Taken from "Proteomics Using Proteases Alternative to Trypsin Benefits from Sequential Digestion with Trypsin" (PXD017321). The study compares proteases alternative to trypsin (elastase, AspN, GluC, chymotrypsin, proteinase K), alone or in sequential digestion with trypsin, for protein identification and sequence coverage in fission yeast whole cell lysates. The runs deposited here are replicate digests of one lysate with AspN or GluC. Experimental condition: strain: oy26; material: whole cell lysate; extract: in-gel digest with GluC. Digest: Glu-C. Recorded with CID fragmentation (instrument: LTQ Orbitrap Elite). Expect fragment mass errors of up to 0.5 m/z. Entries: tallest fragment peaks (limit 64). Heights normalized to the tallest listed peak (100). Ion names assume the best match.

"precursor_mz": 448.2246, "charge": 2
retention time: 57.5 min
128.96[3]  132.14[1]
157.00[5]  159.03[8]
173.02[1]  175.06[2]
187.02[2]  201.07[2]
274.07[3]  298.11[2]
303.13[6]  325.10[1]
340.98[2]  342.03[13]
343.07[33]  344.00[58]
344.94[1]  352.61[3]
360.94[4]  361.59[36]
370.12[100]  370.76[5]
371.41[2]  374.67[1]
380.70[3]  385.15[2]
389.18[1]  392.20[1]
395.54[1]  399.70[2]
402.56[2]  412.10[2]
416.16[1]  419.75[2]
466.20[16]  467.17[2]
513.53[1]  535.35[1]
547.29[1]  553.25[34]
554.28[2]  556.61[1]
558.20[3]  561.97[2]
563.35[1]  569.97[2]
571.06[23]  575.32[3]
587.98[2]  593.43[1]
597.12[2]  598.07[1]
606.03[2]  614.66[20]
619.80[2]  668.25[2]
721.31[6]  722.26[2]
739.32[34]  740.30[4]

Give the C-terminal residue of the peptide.
It is arginine (R).

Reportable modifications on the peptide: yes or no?
No reportable modification.

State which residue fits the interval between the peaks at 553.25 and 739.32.
A difference of 186.07 is observed; it matches tryptophan (W), residue mass 186.08.

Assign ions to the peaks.
175.06 y1+ | 303.13 y2+ | 466.20 y3+ | 553.25 y4+ | 739.32 y5+ | 370.12 y5++ | 343.07 b3+ | 575.32 b5-H2O+ | 159.03 Imm-W | 467.17 y3+ 13C | 554.28 y4+ 13C | 740.30 y5+ 13C

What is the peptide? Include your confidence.
GVWSYQR
Reliability: confident

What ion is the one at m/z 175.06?
Ion: y1+. m/z: 175.06. Corresponds to the last residue (R), charge 1+.

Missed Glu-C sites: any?
No missed cleavages.

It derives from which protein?
Small ribosomal subunit protein eS21 (rps21, P05764), residues 81 to 87.